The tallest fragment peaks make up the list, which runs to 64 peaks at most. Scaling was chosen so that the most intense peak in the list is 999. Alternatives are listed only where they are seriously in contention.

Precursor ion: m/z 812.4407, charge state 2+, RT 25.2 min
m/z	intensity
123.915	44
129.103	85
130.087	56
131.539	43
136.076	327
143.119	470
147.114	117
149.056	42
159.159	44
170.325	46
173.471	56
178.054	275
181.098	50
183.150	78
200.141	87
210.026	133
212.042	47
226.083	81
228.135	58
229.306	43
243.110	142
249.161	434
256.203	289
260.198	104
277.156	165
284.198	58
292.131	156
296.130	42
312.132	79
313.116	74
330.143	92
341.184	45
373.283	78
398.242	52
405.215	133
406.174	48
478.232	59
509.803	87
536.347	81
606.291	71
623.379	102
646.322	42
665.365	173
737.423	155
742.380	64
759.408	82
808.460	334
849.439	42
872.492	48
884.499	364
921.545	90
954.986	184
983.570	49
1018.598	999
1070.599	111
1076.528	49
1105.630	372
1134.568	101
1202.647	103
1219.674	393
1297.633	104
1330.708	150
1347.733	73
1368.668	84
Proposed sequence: LYQNSPIANSYLIK
Assignment confidence: confident
Mods: none
Formula: C75H118N18O22
Share of listed intensity explained: 61%
Bond coverage: 12 of 13
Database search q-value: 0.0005
Order not fixed by the main ion series: L1-Y2
Marked peaks: y1-H2O (129.10), y1-NH3 (130.09), imm Y (136.08), y1 (147.11), int(QN) (243.11), a2 (249.16), y2 (260.20), b2 (277.16), int(YQ) (292.13), int(QNS-H2O) (312.13), int(QNS) (330.14), y3 (373.28), b3 (405.22), int(YQN) (406.17), int(NSYL) (478.23), y9 2+ (509.80), y4 (536.35), b5 (606.29), y5 (623.38), int(PIANSY) (646.32), y12-H2O 2+ (665.37), y6 (737.42), y7 (808.46), y8 (921.55), y9 (1018.60), y10 (1105.63), y11-NH3 (1202.65), y11 (1219.67), y12-NH3 (1330.71), y12 (1347.73)

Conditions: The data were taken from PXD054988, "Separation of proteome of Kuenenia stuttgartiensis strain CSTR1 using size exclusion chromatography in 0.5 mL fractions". The biological material was derived from Candidatus Kuenenia stuttgartensis. Sample details: run type: fraction series; strain: CSTR1; material: cell extract; extract: size exclusion fraction F17 (0.5 mL); fraction: F17. Proteins were subjected to digestion with trypsin. The instrument in this experiment was Orbitrap Fusion; ions were fragmented by HCD.